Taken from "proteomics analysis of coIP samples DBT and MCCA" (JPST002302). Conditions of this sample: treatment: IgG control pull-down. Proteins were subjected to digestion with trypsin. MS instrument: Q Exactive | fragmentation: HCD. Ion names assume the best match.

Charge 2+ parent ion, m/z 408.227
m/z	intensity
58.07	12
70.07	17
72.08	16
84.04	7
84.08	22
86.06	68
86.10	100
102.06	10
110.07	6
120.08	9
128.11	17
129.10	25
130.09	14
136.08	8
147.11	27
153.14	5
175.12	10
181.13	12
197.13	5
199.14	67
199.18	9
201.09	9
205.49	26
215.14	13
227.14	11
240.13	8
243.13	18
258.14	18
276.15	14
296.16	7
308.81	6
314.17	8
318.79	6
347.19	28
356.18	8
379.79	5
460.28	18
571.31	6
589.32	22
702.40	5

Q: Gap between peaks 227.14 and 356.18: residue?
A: The spacing comes out at 129.04. That corresponds to glutamate (E), residue mass 129.04.

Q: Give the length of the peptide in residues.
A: Residues: 7.

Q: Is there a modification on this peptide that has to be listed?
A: The answer is yes: acetylation on the N-terminus.

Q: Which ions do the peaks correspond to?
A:
imm L/I 86.10
a1 86.06
a2 199.14
y3 347.19
y1 147.11
y1-H2O 129.10
y5 589.32
imm K-NH3 84.08
internal-LE 243.13
y4 460.28
y2-H2O 258.14
y2 276.15
y1-NH3 130.09
internal-LE-CO 215.14
b2 227.14
imm E 102.06
internal-AE 201.09
b3 356.18
internal-EIA 314.17
imm E-H2O 84.04
internal-EIA-H2O 296.16
y5-H2O 571.31
y6 702.40

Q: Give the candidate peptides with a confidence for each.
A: (+42.01)-ALEIAEK (0.85); alternatively something unlisted (0.15)

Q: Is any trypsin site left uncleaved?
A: There are none.

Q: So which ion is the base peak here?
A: m/z 86.10 is due to imm L/I, that is, the immonium ion of leucine or isoleucine.

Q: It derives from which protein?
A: Glycogen debranching enzyme (Agl, F8VPN4), residues 1400 to 1406.